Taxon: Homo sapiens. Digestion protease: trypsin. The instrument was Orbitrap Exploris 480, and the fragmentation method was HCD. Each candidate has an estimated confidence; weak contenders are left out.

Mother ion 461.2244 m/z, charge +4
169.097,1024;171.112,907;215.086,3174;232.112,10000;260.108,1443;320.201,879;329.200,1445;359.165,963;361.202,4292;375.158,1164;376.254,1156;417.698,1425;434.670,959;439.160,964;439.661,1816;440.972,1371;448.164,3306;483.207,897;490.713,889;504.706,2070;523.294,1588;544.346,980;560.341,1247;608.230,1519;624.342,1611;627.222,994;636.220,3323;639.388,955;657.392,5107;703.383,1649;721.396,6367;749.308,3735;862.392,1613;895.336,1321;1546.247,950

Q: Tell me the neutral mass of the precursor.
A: Mass (neutral) 1840.868 Da, computed as (m/z − 1.00728) × 4.

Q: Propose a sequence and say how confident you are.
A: C(cam)VDDHMHLIPTM(ox)TKK
Chance of being right: 99%
Competing matches: none in contention

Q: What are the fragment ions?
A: 376.254 [y3], 523.294 [y4], 624.342 [y5], 721.396 [y6], 361.202 [y6++], 260.108 [b2], 627.222 [b5], 448.164 [b7++], 504.706 [b8++], 560.341 [y5-CH4SO], 657.392 [y6-CH4SO], 703.383 [y6-H2O], 329.200 [y6-CH4SO++], 439.160 [b7-H2O++], 232.112 [a2]

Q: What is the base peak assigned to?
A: Peak at m/z 232.112, assigned a2: the first 2 residues (CV), charge 1+, minus CO.